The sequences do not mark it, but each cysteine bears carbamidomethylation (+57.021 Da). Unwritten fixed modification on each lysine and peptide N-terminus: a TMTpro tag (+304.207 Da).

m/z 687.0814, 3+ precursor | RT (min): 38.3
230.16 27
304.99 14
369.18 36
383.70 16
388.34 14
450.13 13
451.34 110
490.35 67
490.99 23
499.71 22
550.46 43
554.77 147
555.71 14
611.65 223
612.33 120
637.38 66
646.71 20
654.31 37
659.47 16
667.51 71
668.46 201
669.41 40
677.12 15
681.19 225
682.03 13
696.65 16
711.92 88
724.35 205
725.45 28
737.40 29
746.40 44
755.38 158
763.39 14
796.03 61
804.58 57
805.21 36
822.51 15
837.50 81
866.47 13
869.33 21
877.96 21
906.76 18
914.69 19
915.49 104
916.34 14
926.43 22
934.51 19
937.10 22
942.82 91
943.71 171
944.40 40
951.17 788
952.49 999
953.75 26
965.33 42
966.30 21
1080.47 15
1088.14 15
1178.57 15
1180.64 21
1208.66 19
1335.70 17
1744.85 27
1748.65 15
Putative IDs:
  KNQENISSVK (prob. 99%)
PTMs: only the fixed ones
Formula: C71[13C]21H158N18[15N]6O27
Mass error: -1.5 ppm
Matched intensity: 53%
Bond coverage: 9 of 9
Protein: Nebulette (NEBL, O76041)
Measured neutral mass: 2058.222 Da
Stretches of unproven order: none
Assignments:
951.17 → y6 or a3
681.19 → p-H2O^3+
611.65 → b5^2+
724.35 → y4
668.46 → b6^2+
755.38 → b8^2+
554.77 → b4^2+
451.34 → y1
711.92 → b7^2+
837.50 → y5
490.35 → b3^2+
637.38 → y3
796.03 → b9-H2O^2+
746.40 → b8-H2O^2+
550.46 → y2
369.18 → b1^2+
805.21 → b9^2+
737.40 → b1
725.45 → y4 13C
1208.66 → y8
1335.70 → b6

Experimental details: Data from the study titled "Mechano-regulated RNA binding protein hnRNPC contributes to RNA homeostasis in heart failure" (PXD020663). Material from Homo sapiens was analysed. Enzymatic digestion was performed using trypsin. Instrument and fragmentation method: Orbitrap Fusion Lumos, CID. Fragments were measured at unit resolution, so match them within 0.5 m/z.